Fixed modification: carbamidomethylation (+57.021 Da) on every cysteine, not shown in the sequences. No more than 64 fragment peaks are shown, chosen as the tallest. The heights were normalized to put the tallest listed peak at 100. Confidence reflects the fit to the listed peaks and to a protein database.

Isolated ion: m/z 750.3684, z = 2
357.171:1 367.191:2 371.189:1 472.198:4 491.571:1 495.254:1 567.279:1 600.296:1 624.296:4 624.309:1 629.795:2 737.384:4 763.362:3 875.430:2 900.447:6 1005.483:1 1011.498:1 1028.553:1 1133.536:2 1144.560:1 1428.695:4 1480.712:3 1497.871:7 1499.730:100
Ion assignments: p = 1499.730 | y7 = 900.447 | y6 = 737.384 | y5 = 624.296 | b5 = 472.198 | y12 = 1428.695 | b7 = 763.362 | y10^2 = 629.795 | b10 = 1133.536 | y3 = 367.191 | b6 = 600.296 | b9 = 1005.483 | y8 = 1028.553 | b4 = 357.171 | b10^2 = 567.279 | internal LEQ = 371.189 | y8-NH3 = 1011.498 | y4 = 495.254
Possible sequences: {"AGIDDKYLEQYGK": 0.99}
Molecular formula: C67H102N16O23 | Precursor error: -5.4 ppm | Backbone bonds with an ion: 9 of 12 | Measured neutral mass: 1498.722 Da

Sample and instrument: enzyme=trypsin.